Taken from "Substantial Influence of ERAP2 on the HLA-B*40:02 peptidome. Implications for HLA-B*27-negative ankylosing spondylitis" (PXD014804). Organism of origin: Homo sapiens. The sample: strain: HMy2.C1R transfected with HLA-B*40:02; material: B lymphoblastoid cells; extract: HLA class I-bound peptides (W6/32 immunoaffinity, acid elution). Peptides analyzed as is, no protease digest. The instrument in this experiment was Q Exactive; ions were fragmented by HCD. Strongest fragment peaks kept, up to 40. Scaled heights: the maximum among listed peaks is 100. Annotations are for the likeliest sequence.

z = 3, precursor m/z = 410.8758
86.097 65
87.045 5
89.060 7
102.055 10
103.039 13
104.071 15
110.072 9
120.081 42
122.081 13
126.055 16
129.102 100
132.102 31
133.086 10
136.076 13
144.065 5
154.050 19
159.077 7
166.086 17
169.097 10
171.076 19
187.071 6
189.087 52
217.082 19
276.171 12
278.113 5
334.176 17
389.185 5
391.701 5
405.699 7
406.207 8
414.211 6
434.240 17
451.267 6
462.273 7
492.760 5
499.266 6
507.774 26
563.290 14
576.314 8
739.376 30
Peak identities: [(189.087, "a2"), (120.081, "imm F"), (739.376, "y6"), (507.774, "y8^2+"), (217.082, "b2"), (434.240, "y7^2+"), (334.176, "y3"), (166.086, "y1"), (563.290, "y9-H2O^2+"), (136.076, "imm Y"), (102.055, "imm E"), (576.314, "y5"), (406.207, "int KYN"), (462.273, "y4"), (499.266, "y8-NH3^2+")]
Putative peptide: SEFKYNKPAF
ID confidence: 99%
Other contenders: none in contention
Mass error: -2.0 ppm; Protein's organism: Homo sapiens; Neutral mass: 1229.606 Da; Stretches of unproven order: S1-E2, P8-A9